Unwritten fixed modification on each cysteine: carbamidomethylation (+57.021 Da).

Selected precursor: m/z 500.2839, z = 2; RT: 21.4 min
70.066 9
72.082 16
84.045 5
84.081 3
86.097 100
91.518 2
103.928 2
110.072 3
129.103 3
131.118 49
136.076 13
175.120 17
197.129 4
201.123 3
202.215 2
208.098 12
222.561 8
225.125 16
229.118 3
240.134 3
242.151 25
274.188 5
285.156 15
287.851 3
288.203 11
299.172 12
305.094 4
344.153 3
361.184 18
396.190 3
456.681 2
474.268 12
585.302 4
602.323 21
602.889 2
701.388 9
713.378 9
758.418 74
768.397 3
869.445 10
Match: LQGVQLGER
Estimated probability: 99%
Runners-up: -
Calculated mass: 998.5509 Da
Mass error: +2.4 ppm
Bonds covered: 6 of 8
Organism: Sordaria macrospora
Neutral mass: 998.553 Da
Order taken from the database: L1-Q2, G7-E8
Annotated peaks: L/I immonium = 86.097, y7 = 758.418, b2 = 242.151, y5 = 602.323, y3 = 361.184, y1 = 175.120, V immonium = 72.082, b2-NH3 = 225.125, internal-QGV = 285.156, b3 = 299.172, y4 = 474.268, y8-NH3 = 869.445, E-H2O immonium = 84.045, y5-NH3 = 585.302

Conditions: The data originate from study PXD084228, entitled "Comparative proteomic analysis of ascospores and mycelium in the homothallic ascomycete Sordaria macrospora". The sample is from Sordaria macrospora. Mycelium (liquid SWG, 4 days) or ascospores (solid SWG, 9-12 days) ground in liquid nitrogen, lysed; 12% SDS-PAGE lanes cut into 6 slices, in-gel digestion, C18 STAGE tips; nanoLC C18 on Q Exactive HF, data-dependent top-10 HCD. Sample conditions: genotype: wild type; medium: SWG medium. The digestion used trypsin. Fragmentation: HCD; instrument: Q Exactive HF.